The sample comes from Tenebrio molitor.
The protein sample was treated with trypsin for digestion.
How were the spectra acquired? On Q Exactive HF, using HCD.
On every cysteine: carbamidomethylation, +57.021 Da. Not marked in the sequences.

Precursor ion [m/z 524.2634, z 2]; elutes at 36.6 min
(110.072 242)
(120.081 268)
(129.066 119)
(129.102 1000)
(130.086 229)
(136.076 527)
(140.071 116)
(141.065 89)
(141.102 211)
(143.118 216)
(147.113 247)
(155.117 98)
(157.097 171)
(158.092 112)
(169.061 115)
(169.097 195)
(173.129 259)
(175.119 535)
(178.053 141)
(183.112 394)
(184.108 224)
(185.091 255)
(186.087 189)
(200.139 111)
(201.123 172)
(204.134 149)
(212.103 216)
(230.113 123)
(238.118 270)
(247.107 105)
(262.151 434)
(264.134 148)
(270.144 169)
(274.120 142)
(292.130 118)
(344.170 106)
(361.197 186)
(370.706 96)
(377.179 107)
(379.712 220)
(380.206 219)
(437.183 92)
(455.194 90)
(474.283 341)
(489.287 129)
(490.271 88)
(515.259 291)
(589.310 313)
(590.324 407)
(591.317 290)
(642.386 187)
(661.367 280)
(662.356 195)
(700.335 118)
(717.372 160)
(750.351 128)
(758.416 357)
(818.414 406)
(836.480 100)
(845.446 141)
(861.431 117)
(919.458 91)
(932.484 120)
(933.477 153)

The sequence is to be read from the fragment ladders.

With m/z 524.2634 and charge 2+, the precursor has a neutral mass of 1046.512 Da.

y series, C-terminal end first, starting from the mass of water plus a proton (19.018):
y1 175.119: +156.101 = R
y2 361.197: +186.078 = W
y3 474.283: +113.086 = L/I
y4 589.310: +115.027 = D
y5 717.372: +128.062 = Q
y6 818.414: +101.042 = T
y7 919.458: +101.044 = T
Mass difference, last y ion to MH+: 128.06 = Q

The peptide matched here is QTTQDIWR; its mass is calculated as 1046.515 Da. Caveat: nothing in these steps tells L from I.

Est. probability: 99%
Assignments:
m/z 158.09: y1-NH3
m/z 175.12: y1
m/z 212.10: b2-H2O
m/z 230.11: b2
m/z 344.17: y2-NH3
m/z 361.20: y2
m/z 474.28: y3
m/z 515.26: precursor-H2O++
m/z 589.31: y4
m/z 700.34: y5-NH3
m/z 717.37: y5
m/z 818.41: y6
m/z 919.46: y7
Another precursor seems to contribute: LSSPATLNSR, charge 2, m/z 523.29; its peaks: b2 201.12, y2 262.15, y5 590.32, y6 661.37, y7 758.42, y8 845.45, y9 932.48